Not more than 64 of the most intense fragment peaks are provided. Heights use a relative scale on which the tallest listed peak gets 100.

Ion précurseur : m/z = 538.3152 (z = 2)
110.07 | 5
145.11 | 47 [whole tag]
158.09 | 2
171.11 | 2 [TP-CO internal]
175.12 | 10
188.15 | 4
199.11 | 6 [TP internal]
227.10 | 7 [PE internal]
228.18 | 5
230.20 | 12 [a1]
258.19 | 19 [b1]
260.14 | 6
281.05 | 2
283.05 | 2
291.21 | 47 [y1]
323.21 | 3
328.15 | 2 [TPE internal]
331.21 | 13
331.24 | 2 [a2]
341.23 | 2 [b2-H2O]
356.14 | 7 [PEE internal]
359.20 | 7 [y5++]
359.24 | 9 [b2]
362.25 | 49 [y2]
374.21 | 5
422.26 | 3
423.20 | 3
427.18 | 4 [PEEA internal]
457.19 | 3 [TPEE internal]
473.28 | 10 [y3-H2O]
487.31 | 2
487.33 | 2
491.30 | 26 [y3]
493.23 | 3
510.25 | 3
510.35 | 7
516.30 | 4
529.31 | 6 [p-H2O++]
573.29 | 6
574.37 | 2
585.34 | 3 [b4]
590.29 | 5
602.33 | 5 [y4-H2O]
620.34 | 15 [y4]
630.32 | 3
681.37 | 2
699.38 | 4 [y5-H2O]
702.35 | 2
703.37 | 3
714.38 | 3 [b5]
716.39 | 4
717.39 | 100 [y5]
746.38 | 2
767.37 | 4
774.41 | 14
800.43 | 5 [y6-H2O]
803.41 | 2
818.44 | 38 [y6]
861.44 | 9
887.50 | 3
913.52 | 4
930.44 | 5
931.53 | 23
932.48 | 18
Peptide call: [+144.1021]-ITPEEAK[+144.1021] 99%
Formula: C42[13C]6H82N10[15N]2O15 | Calculated mass: 1074.6165 Da | Mass error: -0.6 ppm | Bonds covered: 6 of 6 | Neutral mass: 1074.616 Da | Stretches of unproven order: none

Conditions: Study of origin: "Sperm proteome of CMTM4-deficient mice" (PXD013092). Sample: Mus musculus. The sample: material: sperm; itraq mix: Cmtm4 knockout and wild type. Cleaved with trypsin. Measurements were performed with Q Exactive as the instrument.